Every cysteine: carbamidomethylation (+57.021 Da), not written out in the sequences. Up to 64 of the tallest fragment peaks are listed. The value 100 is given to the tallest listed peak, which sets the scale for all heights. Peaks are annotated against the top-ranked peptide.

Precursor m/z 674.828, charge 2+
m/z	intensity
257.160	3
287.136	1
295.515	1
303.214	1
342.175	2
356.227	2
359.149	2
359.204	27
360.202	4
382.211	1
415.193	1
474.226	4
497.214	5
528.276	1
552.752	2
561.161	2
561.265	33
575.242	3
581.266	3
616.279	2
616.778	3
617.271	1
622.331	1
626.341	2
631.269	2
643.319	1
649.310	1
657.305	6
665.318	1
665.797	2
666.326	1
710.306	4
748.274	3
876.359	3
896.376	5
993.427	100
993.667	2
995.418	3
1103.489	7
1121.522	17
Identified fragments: 257.160 = QK internal | 356.227 = b3 | 497.214 = y9++ | 552.752 = y10-NH3++ | 561.265 = y10++ | 581.266 = y5 | 616.279 = y11-H2O++ | 616.778 = y11-NH3++ | 622.331 = b6-NH3 | 666.326 = prec-NH3++ | 710.306 = y6 | 896.376 = y8 | 993.427 = y9 | 1103.489 = b10 | 1121.522 = y10
Proposed peptide: VQKPGEEGYDAR
How sure: 0.99
Formula: C57H89N17O21; Theoretical neutral mass: 1347.6419 Da; Observed mass: 1347.641 Da; Residues the ladder does not order: V1-Q2, G5-E6, G8-D10, A11-R12

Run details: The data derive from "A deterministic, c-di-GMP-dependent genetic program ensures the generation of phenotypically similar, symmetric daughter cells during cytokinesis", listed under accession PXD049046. The sample derives from Myxococcus xanthus. Conditions of this sample: material: cells; treatment: biotin 100 µM and cephalexin 35 µg/ml; time: 4 h; medium: 1% CTT liquid medium; extract: streptavidin enrichment of biotinylated proteins, on-bead tryptic digest. Proteins were cut into peptides with trypsin. Acquisition details: instrument Orbitrap Exploris 480, fragmentation HCD.